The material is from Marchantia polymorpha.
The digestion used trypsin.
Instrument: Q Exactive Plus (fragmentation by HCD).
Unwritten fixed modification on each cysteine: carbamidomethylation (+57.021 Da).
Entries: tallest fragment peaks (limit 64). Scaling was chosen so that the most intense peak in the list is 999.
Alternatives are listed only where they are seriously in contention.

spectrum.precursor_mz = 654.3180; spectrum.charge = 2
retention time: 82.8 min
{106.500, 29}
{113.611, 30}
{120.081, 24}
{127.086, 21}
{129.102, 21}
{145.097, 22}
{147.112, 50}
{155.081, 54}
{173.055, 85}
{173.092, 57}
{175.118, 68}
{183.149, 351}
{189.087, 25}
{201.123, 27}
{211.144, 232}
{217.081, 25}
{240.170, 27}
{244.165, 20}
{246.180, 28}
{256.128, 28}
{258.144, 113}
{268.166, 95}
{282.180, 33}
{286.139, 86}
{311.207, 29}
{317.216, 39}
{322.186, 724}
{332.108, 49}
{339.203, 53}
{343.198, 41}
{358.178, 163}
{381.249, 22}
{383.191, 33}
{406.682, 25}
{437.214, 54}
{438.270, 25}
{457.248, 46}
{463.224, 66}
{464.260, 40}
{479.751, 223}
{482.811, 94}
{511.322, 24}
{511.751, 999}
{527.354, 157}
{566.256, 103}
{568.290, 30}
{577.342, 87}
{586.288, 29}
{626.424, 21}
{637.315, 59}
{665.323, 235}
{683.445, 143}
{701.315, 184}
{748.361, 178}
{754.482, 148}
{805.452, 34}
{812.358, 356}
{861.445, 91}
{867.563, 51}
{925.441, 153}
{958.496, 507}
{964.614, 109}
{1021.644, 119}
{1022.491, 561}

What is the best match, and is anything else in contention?
DGLPLM[+15.9949]VEDFR - 0.99

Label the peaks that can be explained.
511.751 → y8^2+
322.186 → y2
1022.491 → y8
958.496 → y8-64
812.358 → y6
183.149 → internal LP-28
665.323 → y5
211.144 → internal LP
479.751 → y8-64^2+
701.315 → internal PLM[+15.9949]VED
748.361 → y6-64
358.178 → internal PLM[+15.9949]
925.441 → y7
258.144 → a3
566.256 → y4
268.166 → internal GLP
861.445 → y7-64
286.139 → b3
173.055 → b2
175.118 → y1
463.224 → y7^2+
437.214 → y3
457.248 → internal PLM[+15.9949]V
383.191 → b4
568.290 → y9^2+
586.288 → internal PLM[+15.9949]VE
406.682 → y6^2+
120.081 → imm(F)
381.249 → internal GLPL
Probably co-isolated: ATIGPLAGVPIAVK/2 at m/z 653.91, with y1 147.112, b2 173.092, y2 246.180, y3 317.216, b4 343.198, y5 527.354, y6 626.424, y7 683.445, y8 754.482, y9 867.563, y10 964.614, y11 1021.644